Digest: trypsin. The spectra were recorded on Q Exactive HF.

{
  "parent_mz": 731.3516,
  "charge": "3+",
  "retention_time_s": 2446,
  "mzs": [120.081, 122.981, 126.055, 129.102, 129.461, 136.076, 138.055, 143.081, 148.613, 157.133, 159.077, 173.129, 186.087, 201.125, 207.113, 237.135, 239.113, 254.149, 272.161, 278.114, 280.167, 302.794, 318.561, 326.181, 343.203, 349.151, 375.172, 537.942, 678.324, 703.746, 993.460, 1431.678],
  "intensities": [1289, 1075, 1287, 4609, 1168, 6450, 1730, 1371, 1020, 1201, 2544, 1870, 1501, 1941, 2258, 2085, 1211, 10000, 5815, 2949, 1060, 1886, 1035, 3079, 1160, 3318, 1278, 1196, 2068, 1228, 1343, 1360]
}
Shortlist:
* ASLAYNAAGGSHVDSIGHGTHVA (prob. 0.90)
Precursor error: -3.5 ppm
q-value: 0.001
Order taken from the database: A1-S2, Y5-V13, D14-I16, G17-T20, H21-A23
Fragment assignments:
| m/z | ion |
|---|---|
| 326.181 | y3 |
| 678.324 | y7 |
| 993.460 | y10 |
| 159.077 | b2 |
| 272.161 | b3 |
| 343.203 | b4 |
| 254.149 | b3-H2O |
| 143.081 | AA internal |
| 173.129 | SL-CO internal |
| 186.087 | NA internal |
| 201.125 | SL internal |
| 237.135 | HV internal |
| 239.113 | TH internal |
| 278.114 | YN internal |
| 349.151 | AYN internal |
| 136.076 | imm(Y) |